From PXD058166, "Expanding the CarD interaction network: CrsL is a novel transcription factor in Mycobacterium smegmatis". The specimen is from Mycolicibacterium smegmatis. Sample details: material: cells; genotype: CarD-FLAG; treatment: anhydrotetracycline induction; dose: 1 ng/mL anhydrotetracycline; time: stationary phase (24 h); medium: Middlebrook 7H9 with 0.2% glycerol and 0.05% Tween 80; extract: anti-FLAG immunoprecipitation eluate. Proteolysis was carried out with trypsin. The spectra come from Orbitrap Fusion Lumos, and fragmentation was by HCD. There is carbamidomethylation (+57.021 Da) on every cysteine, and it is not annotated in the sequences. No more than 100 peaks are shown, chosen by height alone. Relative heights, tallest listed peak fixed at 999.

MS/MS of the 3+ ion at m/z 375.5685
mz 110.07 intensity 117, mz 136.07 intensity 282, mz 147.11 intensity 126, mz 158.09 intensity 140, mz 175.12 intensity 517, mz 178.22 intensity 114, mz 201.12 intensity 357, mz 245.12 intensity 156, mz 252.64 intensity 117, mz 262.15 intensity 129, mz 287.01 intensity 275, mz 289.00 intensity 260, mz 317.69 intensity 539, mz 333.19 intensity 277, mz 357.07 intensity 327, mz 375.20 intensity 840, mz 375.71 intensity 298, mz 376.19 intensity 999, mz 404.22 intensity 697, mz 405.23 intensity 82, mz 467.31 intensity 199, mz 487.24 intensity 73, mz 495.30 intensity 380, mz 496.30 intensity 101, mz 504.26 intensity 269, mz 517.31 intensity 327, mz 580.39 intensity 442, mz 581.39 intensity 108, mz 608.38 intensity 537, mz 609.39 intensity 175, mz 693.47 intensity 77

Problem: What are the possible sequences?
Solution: VARPAILAASR (confidence 0.99)

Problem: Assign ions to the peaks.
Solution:
m/z 158.09: y(1)-NH3
m/z 175.12: y(1)
m/z 245.12: y(2)-NH3
m/z 262.15: y(2)
m/z 333.19: y(3)
m/z 404.22: y(4)
m/z 405.23: y(4) isotope
m/z 467.31: a(5)
m/z 495.30: b(5)
m/z 496.30: b(5) isotope
m/z 517.31: y(5)
m/z 580.39: a(6)
m/z 581.39: a(6) isotope
m/z 608.38: b(6)
m/z 609.39: b(6) isotope